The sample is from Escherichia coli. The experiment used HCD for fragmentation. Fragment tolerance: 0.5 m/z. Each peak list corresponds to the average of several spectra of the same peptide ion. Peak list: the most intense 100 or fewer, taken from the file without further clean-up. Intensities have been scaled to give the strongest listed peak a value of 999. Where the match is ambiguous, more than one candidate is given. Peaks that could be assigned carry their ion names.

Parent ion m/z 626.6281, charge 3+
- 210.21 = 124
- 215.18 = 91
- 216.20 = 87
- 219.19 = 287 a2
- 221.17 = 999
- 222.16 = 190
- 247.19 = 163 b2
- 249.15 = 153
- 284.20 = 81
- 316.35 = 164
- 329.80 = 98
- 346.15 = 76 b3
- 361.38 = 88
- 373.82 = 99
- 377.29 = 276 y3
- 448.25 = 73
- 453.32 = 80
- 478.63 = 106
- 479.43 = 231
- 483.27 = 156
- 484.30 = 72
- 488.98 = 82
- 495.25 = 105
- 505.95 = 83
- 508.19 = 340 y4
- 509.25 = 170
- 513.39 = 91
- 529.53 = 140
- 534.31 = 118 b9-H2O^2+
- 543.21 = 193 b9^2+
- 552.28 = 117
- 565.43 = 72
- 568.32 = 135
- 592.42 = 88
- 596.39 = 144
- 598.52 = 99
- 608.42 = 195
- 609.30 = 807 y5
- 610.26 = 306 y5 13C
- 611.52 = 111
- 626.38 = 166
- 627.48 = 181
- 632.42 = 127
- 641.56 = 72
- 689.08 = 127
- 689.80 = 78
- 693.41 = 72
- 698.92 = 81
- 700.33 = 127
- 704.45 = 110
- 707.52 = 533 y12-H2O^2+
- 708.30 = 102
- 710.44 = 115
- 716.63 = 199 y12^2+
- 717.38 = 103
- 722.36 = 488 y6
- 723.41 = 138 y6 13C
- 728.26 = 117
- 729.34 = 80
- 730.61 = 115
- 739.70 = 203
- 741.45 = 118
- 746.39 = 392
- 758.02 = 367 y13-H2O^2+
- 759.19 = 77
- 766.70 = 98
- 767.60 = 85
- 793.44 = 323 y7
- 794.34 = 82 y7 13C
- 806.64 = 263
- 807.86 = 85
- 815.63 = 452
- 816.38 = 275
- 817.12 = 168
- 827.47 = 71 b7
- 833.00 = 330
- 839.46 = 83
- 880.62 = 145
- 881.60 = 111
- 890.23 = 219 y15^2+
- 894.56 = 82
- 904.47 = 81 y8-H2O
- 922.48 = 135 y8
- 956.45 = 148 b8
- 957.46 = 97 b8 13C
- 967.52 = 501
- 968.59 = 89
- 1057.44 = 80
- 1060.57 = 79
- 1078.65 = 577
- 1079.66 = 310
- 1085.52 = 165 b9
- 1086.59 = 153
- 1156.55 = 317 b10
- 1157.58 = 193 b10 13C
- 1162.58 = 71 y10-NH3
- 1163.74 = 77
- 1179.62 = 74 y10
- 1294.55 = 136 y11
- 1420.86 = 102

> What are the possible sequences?
VFVTHDQEEALTMSDR
Certainty: firm

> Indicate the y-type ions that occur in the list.
y3, y4, y5, y6, y7, y8, y10, y11, y12 and y15.

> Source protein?
Spermidine/putrescine import ATP-binding protein PotA (potA, P69874), residues 202 to 217.

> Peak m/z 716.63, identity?
It is y12^2+ at m/z 716.63: the last 12 residues (HDQEEALTMSDR), charge 2+.